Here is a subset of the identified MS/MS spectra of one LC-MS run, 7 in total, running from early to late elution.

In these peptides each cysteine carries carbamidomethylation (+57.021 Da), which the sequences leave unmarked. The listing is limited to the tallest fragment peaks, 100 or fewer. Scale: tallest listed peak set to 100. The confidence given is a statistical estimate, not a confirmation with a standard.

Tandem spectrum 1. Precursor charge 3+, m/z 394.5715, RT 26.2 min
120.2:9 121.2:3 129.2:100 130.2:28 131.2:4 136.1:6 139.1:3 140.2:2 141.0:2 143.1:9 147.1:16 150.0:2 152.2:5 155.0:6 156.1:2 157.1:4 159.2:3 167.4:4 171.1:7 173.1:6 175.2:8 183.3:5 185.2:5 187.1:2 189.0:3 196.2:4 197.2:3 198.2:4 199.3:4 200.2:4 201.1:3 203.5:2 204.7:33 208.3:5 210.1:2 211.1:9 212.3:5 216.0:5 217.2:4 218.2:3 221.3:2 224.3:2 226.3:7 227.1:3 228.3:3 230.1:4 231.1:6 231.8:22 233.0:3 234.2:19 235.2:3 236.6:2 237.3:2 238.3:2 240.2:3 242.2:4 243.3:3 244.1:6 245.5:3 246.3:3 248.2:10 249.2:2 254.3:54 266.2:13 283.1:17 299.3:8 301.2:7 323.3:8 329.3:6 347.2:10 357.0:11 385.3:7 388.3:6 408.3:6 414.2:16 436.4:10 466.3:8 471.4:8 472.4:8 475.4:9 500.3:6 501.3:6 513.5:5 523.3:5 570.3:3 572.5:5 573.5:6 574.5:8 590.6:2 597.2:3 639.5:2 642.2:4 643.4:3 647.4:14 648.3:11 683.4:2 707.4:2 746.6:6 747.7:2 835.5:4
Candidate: HKGLVGDKISK
Confidence: very strong, 99%
Modifications: none
Calculated mass: 1180.6928 Da
Bond coverage: 8 of 10
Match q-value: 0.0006
Order not fixed by the main ion series: H1-K2, G6-D7
Explained peaks: {"129.2": "y1-18", "147.1": "y1", "234.2": "y2", "248.2": "b2-18", "266.2": "b2", "323.3": "b3", "329.3": "y3-18", "347.2": "y3", "436.4": "b4", "475.4": "y4", "647.4": "y6", "707.4": "b7", "746.6": "y7", "747.7": "y7 iso1", "835.5": "b8"}

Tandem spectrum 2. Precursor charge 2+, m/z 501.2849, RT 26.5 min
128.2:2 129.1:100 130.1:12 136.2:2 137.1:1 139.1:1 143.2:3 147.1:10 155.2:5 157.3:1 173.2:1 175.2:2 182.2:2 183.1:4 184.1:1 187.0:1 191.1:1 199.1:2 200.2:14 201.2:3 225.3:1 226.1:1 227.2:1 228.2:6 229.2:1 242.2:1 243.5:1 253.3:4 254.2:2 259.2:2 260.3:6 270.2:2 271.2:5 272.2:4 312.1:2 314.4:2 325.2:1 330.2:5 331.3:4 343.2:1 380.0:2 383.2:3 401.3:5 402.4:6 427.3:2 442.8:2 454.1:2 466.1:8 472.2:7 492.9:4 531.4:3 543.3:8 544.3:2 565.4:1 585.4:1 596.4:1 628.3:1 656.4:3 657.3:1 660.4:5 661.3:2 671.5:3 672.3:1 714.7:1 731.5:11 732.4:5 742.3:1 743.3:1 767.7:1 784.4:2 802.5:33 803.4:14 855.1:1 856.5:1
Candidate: AKAAEEAALK
Confidence: very strong, 99%
Modifications: none
Calculated mass: 1000.5553 Da
Bond coverage: 9 of 9
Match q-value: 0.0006
Order not fixed by the main ion series: none
Explained peaks: {"129.1": "y1-18", "147.1": "y1", "183.1": "b2-17", "200.2": "b2", "253.3": "b3-18", "260.3": "y2", "271.2": "b3", "402.4": "y4", "466.1": "y9^2", "531.4": "y5", "660.4": "y6", "661.3": "y6 iso1", "671.5": "b7", "672.3": "b7 iso1", "731.5": "y7", "732.4": "y7 iso1", "784.4": "y8-18", "802.5": "y8", "803.4": "y8 iso1"}

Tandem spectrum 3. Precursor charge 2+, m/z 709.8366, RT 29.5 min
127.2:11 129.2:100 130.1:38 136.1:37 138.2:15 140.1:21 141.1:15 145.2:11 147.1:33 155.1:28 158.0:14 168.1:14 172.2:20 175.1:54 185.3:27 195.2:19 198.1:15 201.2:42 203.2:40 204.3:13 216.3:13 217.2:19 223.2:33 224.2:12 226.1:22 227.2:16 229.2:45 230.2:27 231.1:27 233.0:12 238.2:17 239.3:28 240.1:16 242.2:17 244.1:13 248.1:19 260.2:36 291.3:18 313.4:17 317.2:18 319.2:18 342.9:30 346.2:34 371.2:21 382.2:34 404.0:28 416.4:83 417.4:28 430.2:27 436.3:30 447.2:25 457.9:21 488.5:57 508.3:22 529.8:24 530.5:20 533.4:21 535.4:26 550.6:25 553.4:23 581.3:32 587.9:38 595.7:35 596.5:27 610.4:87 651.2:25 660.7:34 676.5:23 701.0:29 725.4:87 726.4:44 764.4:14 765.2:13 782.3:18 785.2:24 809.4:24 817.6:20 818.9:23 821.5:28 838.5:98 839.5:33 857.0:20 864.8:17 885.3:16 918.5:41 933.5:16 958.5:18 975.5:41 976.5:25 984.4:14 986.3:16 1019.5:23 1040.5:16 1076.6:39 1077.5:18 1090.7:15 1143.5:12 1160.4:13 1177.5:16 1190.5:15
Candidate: VENTHIDYTGNR
Confidence: very strong, 99%
Modifications: none
Calculated mass: 1417.6586 Da
Bond coverage: 10 of 11
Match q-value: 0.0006
Order not fixed by the main ion series: G10-N11
Explained peaks: {"136.1": "immonium Y", "175.1": "y1", "201.2": "a2", "229.2": "b2", "346.2": "y3", "430.2": "y4-17", "447.2": "y4", "488.5": "y8^2", "553.4": "a5", "581.3": "b5", "610.4": "y5", "660.7": "y11^2", "701.0": "precursor-18^2", "725.4": "y6", "726.4": "y6 iso1", "809.4": "b7", "838.5": "y7", "839.5": "y7 iso1", "958.5": "y8-17", "975.5": "y8", "976.5": "y8 iso1", "1076.6": "y9", "1077.5": "y9 iso1", "1190.5": "y10"}

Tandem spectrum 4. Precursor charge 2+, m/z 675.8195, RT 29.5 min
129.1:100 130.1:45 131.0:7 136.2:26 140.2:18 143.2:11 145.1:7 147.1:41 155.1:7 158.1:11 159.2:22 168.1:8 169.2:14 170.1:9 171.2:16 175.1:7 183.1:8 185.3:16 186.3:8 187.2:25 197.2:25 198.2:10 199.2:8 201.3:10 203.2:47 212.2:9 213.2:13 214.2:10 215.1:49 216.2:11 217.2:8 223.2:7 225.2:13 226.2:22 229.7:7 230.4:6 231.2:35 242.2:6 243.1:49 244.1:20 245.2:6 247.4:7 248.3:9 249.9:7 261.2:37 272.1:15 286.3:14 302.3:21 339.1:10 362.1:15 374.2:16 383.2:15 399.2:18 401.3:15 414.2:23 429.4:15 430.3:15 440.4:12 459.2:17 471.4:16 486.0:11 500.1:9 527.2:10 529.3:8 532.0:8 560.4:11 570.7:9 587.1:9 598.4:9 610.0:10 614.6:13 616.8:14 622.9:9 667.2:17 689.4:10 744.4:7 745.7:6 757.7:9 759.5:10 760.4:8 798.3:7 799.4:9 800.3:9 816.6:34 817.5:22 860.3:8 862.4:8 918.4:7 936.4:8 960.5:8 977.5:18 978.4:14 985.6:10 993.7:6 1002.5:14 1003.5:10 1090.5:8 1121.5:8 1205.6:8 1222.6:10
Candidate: KGNTGAAM(+15.99)DDLNK
Confidence: very strong, 99%
Modifications: oxidation on M8
Calculated mass: 1349.6245 Da
Bond coverage: 7 of 12
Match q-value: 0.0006
Order not fixed by the main ion series: G2-T4, G5-A6, A7-D9
Explained peaks: {"129.1": "y1-18", "147.1": "y1", "158.1": "a2", "168.1": "b2-18", "169.2": "b2-17", "243.1": "y2-18", "261.2": "y2", "272.1": "a3", "374.2": "y3", "383.2": "b4-18", "401.3": "b4", "430.3": "a5", "529.3": "b6", "667.2": "precursor-18^2", "862.4": "b9", "960.5": "b10-17", "977.5": "b10", "978.4": "b10 iso1", "1090.5": "b11", "1205.6": "y12-17", "1222.6": "y12"}

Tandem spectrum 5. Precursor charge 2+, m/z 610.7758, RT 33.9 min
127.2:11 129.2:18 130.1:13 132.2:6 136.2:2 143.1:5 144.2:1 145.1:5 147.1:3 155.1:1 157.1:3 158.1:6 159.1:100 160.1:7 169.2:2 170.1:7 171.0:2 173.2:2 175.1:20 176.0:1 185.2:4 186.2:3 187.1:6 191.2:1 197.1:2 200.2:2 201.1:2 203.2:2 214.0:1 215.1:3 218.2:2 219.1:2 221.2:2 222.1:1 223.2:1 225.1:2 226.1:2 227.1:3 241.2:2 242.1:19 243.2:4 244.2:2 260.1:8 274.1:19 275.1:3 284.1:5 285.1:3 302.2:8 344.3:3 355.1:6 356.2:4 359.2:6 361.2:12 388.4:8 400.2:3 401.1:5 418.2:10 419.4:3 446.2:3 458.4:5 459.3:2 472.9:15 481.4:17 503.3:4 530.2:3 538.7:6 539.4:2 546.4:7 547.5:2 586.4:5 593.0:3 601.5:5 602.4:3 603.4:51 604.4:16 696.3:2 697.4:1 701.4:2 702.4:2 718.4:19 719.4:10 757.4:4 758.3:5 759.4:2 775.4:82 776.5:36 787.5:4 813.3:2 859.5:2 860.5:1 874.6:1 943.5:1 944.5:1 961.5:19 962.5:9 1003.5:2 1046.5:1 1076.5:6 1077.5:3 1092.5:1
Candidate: GSDWGDGGKWR
Confidence: very strong, 98%
Modifications: none
Calculated mass: 1219.5370 Da
Bond coverage: 8 of 10
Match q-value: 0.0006
Order not fixed by the main ion series: G1-S2, G8-K9
Explained peaks: {"127.2": "b2-18", "145.1": "b2", "157.1": "y1-18", "158.1": "y1-17", "159.1": "immonium W", "175.1": "y1", "242.1": "b3-18", "260.1": "b3", "302.2": "y5^2", "344.3": "y2-17", "361.2": "y2", "388.4": "y7^2", "418.2": "a4", "446.2": "b4", "481.4": "y8^2", "503.3": "b5", "546.4": "y4", "547.5": "y4 iso1", "603.4": "y5", "604.4": "y5 iso1", "701.4": "y6-17", "718.4": "y6", "719.4": "y6 iso1", "757.4": "y7-18", "775.4": "y7", "776.5": "y7 iso1", "961.5": "y8", "962.5": "y8 iso1", "1076.5": "y9", "1077.5": "y9 iso1"}

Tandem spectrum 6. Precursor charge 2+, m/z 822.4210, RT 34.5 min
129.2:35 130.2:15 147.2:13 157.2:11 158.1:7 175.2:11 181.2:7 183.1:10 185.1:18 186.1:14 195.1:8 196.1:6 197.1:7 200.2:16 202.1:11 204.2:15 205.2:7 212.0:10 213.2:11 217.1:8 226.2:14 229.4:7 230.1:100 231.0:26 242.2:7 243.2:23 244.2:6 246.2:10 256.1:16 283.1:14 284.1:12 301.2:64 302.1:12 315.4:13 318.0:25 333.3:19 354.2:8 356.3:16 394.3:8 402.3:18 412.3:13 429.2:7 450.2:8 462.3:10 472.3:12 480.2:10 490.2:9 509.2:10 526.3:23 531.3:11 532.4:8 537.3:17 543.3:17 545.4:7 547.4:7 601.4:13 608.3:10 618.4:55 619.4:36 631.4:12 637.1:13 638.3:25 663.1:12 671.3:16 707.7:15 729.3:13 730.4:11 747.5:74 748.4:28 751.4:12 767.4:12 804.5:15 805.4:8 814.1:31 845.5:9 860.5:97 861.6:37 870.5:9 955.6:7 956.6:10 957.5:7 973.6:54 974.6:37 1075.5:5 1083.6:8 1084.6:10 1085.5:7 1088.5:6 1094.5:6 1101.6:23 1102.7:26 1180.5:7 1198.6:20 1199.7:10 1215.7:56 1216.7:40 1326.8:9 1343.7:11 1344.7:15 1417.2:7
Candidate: DNAQNQLLESERVK
Confidence: very strong, 99%
Modifications: none
Calculated mass: 1642.8275 Da
Bond coverage: 12 of 13
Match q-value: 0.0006
From protein: Gliding motility protein GldO (BB050_00766, A0A1G5KDD9)
Residues: 303-316
Order not fixed by the main ion series: D1-N2
Explained peaks: {"129.2": "y1-18", "147.2": "y1", "202.1": "a2", "212.0": "b2-18", "213.2": "b2-17", "230.1": "b2", "246.2": "y2", "283.1": "b3-18", "301.2": "b3", "402.3": "y3", "429.2": "b4", "526.3": "b5-17", "531.3": "y4", "543.3": "b5", "601.4": "y5-17", "608.3": "y10^2", "618.4": "y5", "671.3": "b6", "747.5": "y6", "748.4": "y6 iso1", "767.4": "b7-17", "860.5": "y7", "861.6": "y7 iso1", "955.6": "y8-18", "956.6": "y8-17", "957.5": "y8-17 iso1", "973.6": "y8", "974.6": "y8 iso1", "1083.6": "y9-18", "1084.6": "y9-17", "1101.6": "y9", "1215.7": "y10", "1216.7": "y10 iso1", "1343.7": "y11"}

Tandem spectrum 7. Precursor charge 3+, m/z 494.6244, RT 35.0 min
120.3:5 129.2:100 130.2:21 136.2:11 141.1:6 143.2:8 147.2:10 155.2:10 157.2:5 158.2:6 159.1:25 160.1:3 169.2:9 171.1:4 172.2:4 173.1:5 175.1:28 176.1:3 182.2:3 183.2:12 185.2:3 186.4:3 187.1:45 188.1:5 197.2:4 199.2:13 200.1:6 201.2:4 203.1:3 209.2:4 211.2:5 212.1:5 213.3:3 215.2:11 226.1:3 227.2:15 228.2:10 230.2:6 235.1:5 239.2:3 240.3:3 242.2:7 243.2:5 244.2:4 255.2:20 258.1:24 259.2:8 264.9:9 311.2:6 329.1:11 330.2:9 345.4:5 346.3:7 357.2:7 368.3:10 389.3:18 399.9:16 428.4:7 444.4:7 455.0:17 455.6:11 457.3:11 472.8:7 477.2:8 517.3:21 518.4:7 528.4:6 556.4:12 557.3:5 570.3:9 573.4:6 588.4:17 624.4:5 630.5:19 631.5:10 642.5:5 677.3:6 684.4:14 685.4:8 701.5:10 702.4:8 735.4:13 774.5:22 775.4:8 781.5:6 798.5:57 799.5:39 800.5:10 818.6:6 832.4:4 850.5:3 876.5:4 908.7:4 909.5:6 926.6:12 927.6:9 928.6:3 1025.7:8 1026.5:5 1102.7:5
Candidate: KAAWVQPALKVDR
Confidence: very strong, 99%
Modifications: none
Calculated mass: 1480.8514 Da
Bond coverage: 9 of 12
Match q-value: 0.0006
From protein: Dihydroxy-acid dehydratase (ilvD, A0AAC9D341)
Residues: 524-536
Order not fixed by the main ion series: K1-A3, V11-D12
Explained peaks: {"136.2": "b3^2", "157.2": "y1-18", "159.1": "immonium W", "175.1": "y1", "182.2": "b2-18", "183.2": "b2-17", "389.3": "y3", "399.9": "y7^2", "457.3": "b4", "517.3": "y4", "518.4": "y4 iso1", "556.4": "b5", "557.3": "b5 iso1", "630.5": "y5", "631.5": "y5 iso1", "684.4": "b6", "685.4": "b6 iso1", "701.5": "y6", "781.5": "b7", "798.5": "y7", "926.6": "y8", "1025.7": "y9", "1026.5": "y9 iso1"}

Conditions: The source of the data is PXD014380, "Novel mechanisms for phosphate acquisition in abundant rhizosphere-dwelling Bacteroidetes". Sample: Flavobacterium sp. 316. Experimental condition: strain: DSM2064 (UW101); treatment: phosphate deplete; dose: 50 µM KH2PO4; medium: Minimal A medium with glucose. Proteolytic enzyme: trypsin. The spectra were recorded on Orbitrap Fusion ETD. Low-resolution MS/MS; allow 0.5 m/z on fragment masses.